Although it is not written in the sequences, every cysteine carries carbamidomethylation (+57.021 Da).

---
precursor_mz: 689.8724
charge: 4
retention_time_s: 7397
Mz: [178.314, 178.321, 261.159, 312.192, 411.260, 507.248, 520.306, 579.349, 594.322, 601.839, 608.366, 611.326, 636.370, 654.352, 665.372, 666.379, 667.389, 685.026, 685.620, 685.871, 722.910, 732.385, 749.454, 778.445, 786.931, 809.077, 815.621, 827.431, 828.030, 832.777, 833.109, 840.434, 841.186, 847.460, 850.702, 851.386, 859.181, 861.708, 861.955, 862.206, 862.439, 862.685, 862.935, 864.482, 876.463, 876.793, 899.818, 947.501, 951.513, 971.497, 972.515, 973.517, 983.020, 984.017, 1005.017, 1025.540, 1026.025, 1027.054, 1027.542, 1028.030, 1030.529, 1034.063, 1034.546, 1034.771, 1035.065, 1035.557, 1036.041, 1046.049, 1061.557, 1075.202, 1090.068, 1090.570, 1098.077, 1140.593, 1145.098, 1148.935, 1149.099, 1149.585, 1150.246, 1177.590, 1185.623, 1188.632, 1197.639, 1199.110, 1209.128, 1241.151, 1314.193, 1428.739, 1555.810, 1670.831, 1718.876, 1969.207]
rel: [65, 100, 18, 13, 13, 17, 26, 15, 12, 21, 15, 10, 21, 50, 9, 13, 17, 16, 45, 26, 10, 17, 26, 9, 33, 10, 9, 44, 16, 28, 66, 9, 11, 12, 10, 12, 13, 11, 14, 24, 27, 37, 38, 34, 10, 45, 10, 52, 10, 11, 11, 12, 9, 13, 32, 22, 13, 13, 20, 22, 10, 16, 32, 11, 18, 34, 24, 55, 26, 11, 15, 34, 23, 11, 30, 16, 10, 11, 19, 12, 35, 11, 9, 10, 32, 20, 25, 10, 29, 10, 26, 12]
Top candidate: LFSITGLDSHPELQYKPFTPQIPK 99%
PTMs: none
Calculated monoisotopic mass: 2755.4585 Da
Precursor mass error: +0.7 ppm
Intensity explained: 46%
Cleavages seen: 15 of 23
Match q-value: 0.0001
Residues the ladder does not order: L1-F2, S3-I4, H10-P11, E12-Q14, K16-P17, T19-P20, I22-P23
Peak assignments: y19^2+ 1098.08; y19^3+ 732.39; y22^3+ 832.78; z6 667.39; z9^2+ 520.31; z10^2+ 601.84; z13^2+ 786.93; z16^2+ 947.50; z17^2+ 1005.02; z18^2+ 1061.56; z19^2+ 1090.07; z20^2+ 1140.59; z22^3+ 827.43; b2 261.16; b8 847.46; c5 579.35; c6 636.37; c7 749.45; c8 864.48; c9 951.51; c11 1185.62; c14 1555.81; c15 1718.88; c17^2+ 972.52; c18^2+ 1046.05; c20^2+ 1145.10; c21^2+ 1209.13; c23^2+ 1314.19; c23^3+ 876.46; y6-NH3 666.38; p-NH3^4+ 685.62; p-NH3^4+ iso1 685.87; y22^3+ iso1 833.11; z19^2+ iso1 1090.57

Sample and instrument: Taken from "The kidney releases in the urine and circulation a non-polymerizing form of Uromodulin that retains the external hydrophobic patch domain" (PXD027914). Recorded for this sample: organism: Homo sapiens; method: Orbitrap Fusion Lumos, trypsin digest, EThcD. Protein digestion was performed with trypsin. Fragmentation used: EThcD.